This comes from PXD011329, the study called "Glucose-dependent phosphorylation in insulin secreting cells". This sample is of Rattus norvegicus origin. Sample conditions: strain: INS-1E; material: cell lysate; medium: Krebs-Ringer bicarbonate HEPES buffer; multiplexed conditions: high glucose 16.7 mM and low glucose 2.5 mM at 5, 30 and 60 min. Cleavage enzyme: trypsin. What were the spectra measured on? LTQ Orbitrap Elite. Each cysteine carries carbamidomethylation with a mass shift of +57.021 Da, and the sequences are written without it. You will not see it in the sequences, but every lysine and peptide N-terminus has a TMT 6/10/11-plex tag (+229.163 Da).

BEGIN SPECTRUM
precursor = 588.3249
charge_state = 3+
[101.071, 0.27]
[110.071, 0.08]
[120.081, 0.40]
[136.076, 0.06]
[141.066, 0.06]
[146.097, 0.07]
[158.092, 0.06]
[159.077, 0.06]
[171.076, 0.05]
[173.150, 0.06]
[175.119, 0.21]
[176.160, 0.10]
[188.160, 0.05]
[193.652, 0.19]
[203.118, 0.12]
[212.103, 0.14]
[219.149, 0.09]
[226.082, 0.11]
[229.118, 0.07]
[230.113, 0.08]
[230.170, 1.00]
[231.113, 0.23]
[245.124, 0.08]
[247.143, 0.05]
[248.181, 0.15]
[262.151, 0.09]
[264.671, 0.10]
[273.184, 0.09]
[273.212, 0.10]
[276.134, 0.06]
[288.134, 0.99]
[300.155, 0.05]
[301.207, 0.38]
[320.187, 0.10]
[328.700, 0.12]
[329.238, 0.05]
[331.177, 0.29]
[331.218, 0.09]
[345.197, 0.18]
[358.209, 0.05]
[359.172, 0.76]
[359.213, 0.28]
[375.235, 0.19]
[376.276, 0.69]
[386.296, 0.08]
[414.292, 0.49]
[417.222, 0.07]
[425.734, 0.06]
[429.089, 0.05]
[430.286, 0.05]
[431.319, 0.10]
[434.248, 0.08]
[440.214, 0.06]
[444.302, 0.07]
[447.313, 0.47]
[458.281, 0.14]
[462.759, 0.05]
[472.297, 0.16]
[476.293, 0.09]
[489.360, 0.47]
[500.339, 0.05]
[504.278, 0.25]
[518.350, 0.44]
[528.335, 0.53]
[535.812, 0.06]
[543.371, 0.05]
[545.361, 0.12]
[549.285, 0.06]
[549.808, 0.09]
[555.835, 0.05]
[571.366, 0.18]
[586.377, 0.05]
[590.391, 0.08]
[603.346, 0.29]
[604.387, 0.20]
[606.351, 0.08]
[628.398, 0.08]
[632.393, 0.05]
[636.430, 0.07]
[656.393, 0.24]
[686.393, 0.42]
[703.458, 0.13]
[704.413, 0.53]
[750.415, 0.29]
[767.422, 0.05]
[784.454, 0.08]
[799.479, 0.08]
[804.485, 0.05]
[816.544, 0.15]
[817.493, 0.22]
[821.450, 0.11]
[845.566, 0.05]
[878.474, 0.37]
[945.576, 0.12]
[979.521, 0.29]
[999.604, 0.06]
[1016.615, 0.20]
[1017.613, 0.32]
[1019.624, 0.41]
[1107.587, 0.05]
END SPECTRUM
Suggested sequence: AINQQTGAFVEISR (prob. 99%)
Modifications: only the fixed ones
Explained intensity: 35%
Source protein: Far upstream element-binding protein 2 (Khsrp, Q99PF5)
Protein positions: 450-463
Species: Rattus norvegicus
Precursor neutral mass: 1761.953 Da
Stretches of unproven order: none
Matched peaks:
m/z 101.071: imm Q
m/z 120.081: imm F
m/z 158.092: y(1)-NH3+
m/z 175.119: y(1)+
m/z 212.103: internal TGA-H2O
m/z 230.113: internal TGA
m/z 230.170: tag ion
m/z 245.124: y(2)-NH3+
m/z 262.151: y(2)+
m/z 273.212: a(1)+
m/z 276.134: internal GAF
m/z 301.207: b(1)+
m/z 358.209: y(3)-NH3+
m/z 375.235: y(3)+
m/z 386.296: a(2)+
m/z 414.292: b(2)+
m/z 500.339: a(3)+
m/z 504.278: y(4)+
m/z 528.335: b(3)+
m/z 603.346: y(5)+
m/z 628.398: a(4)+
m/z 656.393: b(4)+
m/z 750.415: y(6)+
m/z 767.422: b(5)-NH3+
m/z 784.454: b(5)+
m/z 821.450: y(7)+
m/z 878.474: y(8)+
m/z 979.521: y(9)+
m/z 1107.587: y(10)+